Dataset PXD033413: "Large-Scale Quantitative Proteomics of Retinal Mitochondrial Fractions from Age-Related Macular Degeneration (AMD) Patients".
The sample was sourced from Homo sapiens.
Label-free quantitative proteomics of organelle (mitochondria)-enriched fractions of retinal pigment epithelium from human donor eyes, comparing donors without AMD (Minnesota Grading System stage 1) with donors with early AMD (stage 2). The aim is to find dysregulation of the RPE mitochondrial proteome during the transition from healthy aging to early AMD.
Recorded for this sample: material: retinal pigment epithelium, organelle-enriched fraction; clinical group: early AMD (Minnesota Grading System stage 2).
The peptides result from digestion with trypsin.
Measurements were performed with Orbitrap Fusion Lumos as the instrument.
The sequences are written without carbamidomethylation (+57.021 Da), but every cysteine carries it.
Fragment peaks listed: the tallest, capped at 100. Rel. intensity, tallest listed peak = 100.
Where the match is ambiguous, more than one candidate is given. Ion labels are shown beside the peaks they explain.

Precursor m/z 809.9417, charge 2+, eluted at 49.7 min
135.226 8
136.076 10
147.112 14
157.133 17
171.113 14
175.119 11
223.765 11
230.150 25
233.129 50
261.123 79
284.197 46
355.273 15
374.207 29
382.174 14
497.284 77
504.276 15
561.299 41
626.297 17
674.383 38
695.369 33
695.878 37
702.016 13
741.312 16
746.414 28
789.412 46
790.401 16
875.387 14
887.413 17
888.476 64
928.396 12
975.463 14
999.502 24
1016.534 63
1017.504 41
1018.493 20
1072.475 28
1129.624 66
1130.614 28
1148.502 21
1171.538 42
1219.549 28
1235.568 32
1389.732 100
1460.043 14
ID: none found
Neutral mass: 1617.869 Da